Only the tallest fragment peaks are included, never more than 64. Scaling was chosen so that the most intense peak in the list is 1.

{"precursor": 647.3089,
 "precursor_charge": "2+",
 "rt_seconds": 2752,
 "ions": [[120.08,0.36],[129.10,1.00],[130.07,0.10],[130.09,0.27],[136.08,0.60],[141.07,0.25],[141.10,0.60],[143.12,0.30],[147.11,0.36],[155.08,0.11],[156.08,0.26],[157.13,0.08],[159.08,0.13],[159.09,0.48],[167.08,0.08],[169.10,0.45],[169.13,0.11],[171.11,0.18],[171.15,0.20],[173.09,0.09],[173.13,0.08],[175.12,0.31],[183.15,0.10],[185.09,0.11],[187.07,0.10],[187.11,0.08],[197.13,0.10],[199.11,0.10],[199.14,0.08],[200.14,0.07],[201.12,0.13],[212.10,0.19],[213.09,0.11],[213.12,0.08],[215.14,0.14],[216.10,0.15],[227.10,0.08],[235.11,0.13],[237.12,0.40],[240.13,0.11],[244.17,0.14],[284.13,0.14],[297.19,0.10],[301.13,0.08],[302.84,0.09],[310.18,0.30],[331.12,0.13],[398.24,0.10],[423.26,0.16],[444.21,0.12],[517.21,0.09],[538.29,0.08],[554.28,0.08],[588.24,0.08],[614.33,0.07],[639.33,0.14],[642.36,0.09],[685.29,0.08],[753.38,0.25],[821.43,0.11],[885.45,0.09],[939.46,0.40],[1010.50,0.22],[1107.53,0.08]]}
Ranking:
- ADPAWNTDLYK, 0.99
Elemental formula: C59H84N14O19
Share of listed intensity explained: 43%
Order taken from the database: A1-D2
Peak assignments: 129.10 y1-H2O, 130.09 y1-NH3, 136.08 imm(Y), 147.11 y1, 159.08 a2, 159.09 imm(W), 187.07 b2, 284.13 b3, 310.18 y2, 331.12 internal-NTD, 423.26 y3, 444.21 internal-NTDL, 517.21 internal-WNTD, 538.29 y4, 554.28 y9 2+, 639.33 y5, 685.29 internal-PAWNTD, 753.38 y6, 939.46 y7, 1010.50 y8

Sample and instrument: Conditions of this sample: material: conidial surface peptides (trypsin shaving); medium: potato dextrose agar. Proteins were proteolysed with trypsin. The mass spectrometer used for acquisition was Q Exactive HF.